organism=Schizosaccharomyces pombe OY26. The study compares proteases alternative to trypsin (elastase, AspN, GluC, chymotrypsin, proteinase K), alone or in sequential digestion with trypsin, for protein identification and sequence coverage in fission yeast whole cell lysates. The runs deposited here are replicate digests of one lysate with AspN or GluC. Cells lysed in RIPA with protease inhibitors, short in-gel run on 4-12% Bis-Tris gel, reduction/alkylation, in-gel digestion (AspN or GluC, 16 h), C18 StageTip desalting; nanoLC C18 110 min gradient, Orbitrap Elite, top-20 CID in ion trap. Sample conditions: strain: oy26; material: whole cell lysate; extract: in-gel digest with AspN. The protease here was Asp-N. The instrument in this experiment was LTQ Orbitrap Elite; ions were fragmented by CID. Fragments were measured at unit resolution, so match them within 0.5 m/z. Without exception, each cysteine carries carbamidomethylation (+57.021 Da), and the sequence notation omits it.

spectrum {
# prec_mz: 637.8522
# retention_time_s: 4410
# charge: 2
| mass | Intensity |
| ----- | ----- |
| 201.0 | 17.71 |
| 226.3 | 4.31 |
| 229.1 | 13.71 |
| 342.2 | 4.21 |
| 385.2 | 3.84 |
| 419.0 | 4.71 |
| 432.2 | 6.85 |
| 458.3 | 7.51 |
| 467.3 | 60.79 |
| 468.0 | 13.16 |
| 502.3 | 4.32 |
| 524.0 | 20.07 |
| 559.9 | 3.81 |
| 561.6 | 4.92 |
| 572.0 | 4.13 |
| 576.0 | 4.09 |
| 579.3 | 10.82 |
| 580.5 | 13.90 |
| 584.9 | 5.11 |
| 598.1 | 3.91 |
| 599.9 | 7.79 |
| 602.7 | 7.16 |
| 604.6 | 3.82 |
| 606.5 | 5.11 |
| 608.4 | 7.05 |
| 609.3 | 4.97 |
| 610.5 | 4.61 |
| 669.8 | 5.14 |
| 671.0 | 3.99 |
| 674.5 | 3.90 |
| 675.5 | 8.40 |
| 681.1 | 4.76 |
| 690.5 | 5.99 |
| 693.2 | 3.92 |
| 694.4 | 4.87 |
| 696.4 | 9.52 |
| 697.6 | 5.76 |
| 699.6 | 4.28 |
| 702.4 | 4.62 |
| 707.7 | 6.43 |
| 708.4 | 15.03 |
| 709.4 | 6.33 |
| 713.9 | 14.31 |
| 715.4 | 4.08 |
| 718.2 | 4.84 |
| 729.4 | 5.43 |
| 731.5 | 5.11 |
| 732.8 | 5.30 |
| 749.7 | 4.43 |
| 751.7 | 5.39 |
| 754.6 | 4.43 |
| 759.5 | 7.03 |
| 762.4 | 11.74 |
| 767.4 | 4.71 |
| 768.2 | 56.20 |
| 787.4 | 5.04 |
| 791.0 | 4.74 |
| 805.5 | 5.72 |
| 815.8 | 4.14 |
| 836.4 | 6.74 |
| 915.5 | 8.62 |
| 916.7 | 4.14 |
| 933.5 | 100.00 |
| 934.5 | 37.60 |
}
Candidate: DLIPKEFPTSK 0.99
Precursor error: -1.5 ppm | Share of listed intensity explained: 51% | Bonds covered: 7 of 10 | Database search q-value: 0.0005 | Source protein: L-2-aminoadipate reductase (lys1, P40976) | Residues: 987-997 | Species: Schizosaccharomyces pombe | Precursor neutral mass: 1273.690 Da | Residues whose order the peaks leave open: P8-K11
Identified fragments:
a2: 201.0
b2: 229.1
b3: 342.2
y4: 432.2
y8²⁺: 467.3
y9²⁺: 524.0
y5: 579.3
y10²⁺: 580.5
b6: 696.4
y6: 708.4
y6 isotope: 709.4
y7: 836.4
y8-H2O: 915.5
y8: 933.5
y8 isotope: 934.5